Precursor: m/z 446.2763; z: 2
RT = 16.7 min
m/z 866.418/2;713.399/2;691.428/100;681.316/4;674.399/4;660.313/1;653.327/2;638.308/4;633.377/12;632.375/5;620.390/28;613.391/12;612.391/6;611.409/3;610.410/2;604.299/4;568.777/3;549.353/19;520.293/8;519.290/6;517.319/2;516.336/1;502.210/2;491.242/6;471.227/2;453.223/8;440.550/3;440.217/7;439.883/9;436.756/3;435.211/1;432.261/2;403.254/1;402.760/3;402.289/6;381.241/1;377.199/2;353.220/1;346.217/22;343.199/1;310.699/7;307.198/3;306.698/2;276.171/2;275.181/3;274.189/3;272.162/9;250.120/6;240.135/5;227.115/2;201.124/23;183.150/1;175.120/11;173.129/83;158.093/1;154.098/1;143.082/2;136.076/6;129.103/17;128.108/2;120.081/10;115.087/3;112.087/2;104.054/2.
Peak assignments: 691.428 y6, 173.129 a2, 620.390 y5, 201.124 b2, 346.217 y6++, 549.353 y4, 175.120 y1, 120.081 F immonium, 272.162 b3, 310.699 y5++, 674.399 y6-NH3, 275.181 y4++, 274.189 y2, 402.760 y7++, 115.087 int(AA-CO), 143.082 int(AA), 276.171 int(FK), 112.087 R-NH3 immonium, 343.199 b4, 158.093 y1-NH3
Best candidate: SIAAFKVR - 0.99
Elemental formula: C41H70N12O10; Monoisotopic mass: 890.5338 Da; Matched intensity: 65%; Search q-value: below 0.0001; Observed mass: 890.538 Da

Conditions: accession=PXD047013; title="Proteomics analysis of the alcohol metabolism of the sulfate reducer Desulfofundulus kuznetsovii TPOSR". The sample originates from Desulfofundulus sp. TPOSR. Sample conditions: strain: TPOSR (DSM 110707); genome: GCF_011393055.1; material: cells; treatment: lactate (20 mM) as electron donor; time: mid-exponential phase. Peptides were generated by digestion with trypsin. For these measurements the instrument was Orbitrap Exploris 480 and fragmentation was done by HCD.